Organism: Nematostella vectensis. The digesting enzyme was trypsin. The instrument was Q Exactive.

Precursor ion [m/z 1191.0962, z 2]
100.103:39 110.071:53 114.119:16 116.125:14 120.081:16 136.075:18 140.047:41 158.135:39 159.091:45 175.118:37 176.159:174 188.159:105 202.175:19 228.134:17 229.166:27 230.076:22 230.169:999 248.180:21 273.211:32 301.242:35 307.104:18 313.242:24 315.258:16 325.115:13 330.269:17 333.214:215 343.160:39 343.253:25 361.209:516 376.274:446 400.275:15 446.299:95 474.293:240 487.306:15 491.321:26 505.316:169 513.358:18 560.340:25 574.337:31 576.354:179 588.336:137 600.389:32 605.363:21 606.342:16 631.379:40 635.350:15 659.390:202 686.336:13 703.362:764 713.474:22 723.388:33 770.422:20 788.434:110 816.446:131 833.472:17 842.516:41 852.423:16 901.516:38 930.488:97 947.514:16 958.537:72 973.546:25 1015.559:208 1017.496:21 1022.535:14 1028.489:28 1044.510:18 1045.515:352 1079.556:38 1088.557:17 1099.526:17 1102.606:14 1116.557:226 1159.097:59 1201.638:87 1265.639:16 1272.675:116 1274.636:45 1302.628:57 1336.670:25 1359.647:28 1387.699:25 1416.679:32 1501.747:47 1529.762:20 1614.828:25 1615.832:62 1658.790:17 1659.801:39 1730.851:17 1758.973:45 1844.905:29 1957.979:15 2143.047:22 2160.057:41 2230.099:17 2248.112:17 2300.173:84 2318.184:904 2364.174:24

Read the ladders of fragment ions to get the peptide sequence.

A precursor at m/z 1191.0962 with charge 2+ means a neutral mass of 2380.178 Da.

y series read C-terminus first; origin at water plus a proton (19.018):
y1 376.274: +357.256 = K(+229.16)
y2 505.316: +129.042 = E
y3 576.354: +71.038 = A
y4 723.388: +147.034 = M(+15.99)
y5 852.423: +129.035 = E
y7 1022.535: +170.112 = maybe A + V, or G + L/I; order not shown
y8 1079.556: +57.021 = G
y9 1265.639: +186.083 = W
y10 1336.670: +71.031 = A
The last y ion falls 1044.52 short of MH+, which corresponds to unidentified residues

b fragments, read from the N-terminus, starting with one proton (1.007):
b1 361.209: +360.202 = M with the terminal +229.16
b2 474.293: +113.084 = L/I
b3 588.336: +114.043 = N
b4 703.362: +115.026 = D
b5 816.446: +113.084 = L/I
b6 930.488: +114.042 = N
b7 1045.515: +115.027 = D
b8 1116.557: +71.042 = A
b9 1302.628: +186.071 = W
b10 1359.647: +57.019 = G
b11 1416.679: +57.032 = G
b12 1529.762: +113.083 = L/I
b13 1658.790: +129.028 = E

Result: [+229.1629]-MINDINDAWGGLEM[+15.9949]AEK[+229.1629], 2380.181 Da (calculated). The ladders do not distinguish L from I.

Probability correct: 0.99
Fragment assignments: y1 = 376.274, y2 = 505.316, y3 = 576.354, y4 = 723.388, y5 = 852.423, y7 = 1022.535, y8 = 1079.556, y9 = 1265.639, y10 = 1336.670, b1 = 361.209, b2 = 474.293, b3 = 588.336, b4 = 703.362, b5 = 816.446, b6 = 930.488, b7 = 1045.515, b8 = 1116.557, b9 = 1302.628, b10 = 1359.647, b11 = 1416.679, b12 = 1529.762, b13 = 1658.790, y2-H2O = 487.306, y4-CH4SO = 659.390, y5-CH4SO = 788.434, y6-CH4SO = 901.516, y7-CH4SO = 958.537, y8-CH4SO = 1015.559, y9-CH4SO = 1201.638, y10-CH4SO = 1272.675, y11-CH4SO = 1387.699, y12-CH4SO = 1501.747, y13-CH4SO = 1614.828, b4-NH3 = 686.336, b7-NH3 = 1028.489, b8-NH3 = 1099.526, a1 = 333.214, a2 = 446.299, a3 = 560.340, a8 = 1088.557, a9 = 1274.636, parent-CH4SO(2+) = 1159.097, internal IN = 228.134, internal ND = 230.076, internal IND = 343.160, immonium W = 159.091, whole tag = 230.169